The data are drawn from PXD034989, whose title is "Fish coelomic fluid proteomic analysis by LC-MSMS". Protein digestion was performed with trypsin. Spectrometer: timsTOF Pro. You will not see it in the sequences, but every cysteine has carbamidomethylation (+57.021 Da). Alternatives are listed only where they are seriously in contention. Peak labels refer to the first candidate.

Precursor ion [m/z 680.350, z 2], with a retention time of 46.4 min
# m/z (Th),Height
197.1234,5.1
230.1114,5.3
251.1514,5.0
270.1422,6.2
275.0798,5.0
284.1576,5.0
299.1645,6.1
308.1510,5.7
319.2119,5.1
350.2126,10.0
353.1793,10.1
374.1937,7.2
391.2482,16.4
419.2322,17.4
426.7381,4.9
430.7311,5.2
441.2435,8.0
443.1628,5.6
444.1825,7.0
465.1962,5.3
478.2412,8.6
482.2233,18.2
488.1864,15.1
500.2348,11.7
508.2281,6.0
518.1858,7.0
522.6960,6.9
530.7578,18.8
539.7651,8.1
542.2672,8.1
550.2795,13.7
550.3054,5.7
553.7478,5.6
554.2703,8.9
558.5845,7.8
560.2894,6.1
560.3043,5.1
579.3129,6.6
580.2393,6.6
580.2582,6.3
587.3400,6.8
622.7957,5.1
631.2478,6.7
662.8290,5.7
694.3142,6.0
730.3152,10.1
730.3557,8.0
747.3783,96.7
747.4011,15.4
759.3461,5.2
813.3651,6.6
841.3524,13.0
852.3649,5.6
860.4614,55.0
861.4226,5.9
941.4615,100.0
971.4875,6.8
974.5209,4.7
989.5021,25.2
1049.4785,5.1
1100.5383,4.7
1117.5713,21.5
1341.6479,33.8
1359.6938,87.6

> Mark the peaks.
b_3-H2O	353.1793
y_6(2+)	374.1937
y_7(2+)	430.7311
internal NNVL	441.2435
b_4-H2O	482.2233
internal CNNV	488.1864
b_4	500.2348
y_9-H2O(2+)	550.2795
y_5	587.3400
y_6-NH3	730.3557
y_6	747.3783
y_7	860.4614
y_8-H2O	971.4875
y_8	989.5021
y_9-NH3	1100.5383
y_9	1117.5713
prec	1359.6938

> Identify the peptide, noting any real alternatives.
ELQEICNNVLK
Match confidence: almost certain, 99%
Other possibilities: none

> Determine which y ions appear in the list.
y5, y6, y7, y8 and y9.

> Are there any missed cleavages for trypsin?
Count: 0.

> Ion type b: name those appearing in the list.
b4.